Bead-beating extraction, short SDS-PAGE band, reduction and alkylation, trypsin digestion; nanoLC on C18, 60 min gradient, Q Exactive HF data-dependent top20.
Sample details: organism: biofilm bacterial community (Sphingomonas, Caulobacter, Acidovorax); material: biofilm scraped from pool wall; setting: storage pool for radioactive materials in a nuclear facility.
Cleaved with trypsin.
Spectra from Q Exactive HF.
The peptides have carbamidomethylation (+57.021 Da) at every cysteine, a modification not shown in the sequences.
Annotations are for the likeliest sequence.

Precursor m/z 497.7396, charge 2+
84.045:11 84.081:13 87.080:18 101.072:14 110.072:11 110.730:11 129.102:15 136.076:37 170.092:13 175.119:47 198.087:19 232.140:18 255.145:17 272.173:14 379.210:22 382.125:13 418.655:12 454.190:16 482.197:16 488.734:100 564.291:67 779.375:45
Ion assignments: y1+ +R (175.119); y2+ +G (232.140); y3+ +F (379.210); y5+ +GQ (564.291); y8+ +GGT (779.375); b2-H2O+ (198.087); a1+ (101.072); precursor-H2O++ (488.734); Imm-Q-NH3 (84.045)
Peptide call: QSGGTGQFGR - near certain
Mods: none
Elemental formula: C40H63N15O15
Monoisotopic mass: 993.4628 Da
Matched intensity: 62%
Backbone bonds with an ion: 5 of 9
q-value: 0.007
Residues the ladder does not order: Q1-S2, G3-T5, G6-Q7